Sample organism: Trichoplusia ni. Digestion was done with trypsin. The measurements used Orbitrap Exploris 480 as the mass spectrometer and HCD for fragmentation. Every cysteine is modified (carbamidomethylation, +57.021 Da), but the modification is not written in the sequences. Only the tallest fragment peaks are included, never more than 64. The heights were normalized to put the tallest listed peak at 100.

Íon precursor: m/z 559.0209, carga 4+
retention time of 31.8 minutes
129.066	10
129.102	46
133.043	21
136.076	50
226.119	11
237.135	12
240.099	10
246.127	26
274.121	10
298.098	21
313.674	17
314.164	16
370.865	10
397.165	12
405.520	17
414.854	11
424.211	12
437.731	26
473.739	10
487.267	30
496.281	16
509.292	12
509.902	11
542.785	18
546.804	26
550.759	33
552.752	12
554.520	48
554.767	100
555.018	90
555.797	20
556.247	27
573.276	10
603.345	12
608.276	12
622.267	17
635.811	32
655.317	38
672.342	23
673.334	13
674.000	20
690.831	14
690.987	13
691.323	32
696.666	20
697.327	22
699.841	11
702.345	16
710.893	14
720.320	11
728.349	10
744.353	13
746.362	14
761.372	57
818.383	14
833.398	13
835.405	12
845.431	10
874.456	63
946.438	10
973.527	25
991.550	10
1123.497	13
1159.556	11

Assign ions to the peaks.
mz,ion
761.372,y7
874.456,y8 +I
437.731,y8^2+
973.527,y9 +V
487.267,y9^2+
555.797,y10^2+ +H
370.865,y10^3+
635.811,y11^2+ +C
424.211,y11^3+
699.841,y12^2+ +Q
673.334,y17^3+
702.345,y18^3+ +S
573.276,b5
672.342,b6 +V
835.405,b7 +Y
1123.497,b9 +QC
129.102,y1-H2O
744.353,y7-NH3
690.831,y12-H2O^2+
691.323,y12-NH3^2+
556.247,b5-NH3
655.317,b6-NH3
818.383,b7-NH3
946.438,b8-NH3
622.267,b10-NH3^2+
728.349,b12-NH3^2+
554.520,p-H2O^4+
554.767,p-NH3^4+
237.135,internal HV
298.098,internal CH
397.165,internal CHV
133.043,imm(C(cam))
136.076,imm(Y)
555.018,p-NH3^4+ isotope

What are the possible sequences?
QSSRNVYQCHVIGPRSCGK, probability 99%

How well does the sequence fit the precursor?
-4.3 ppm, based on a calculated m/z of 559.0233.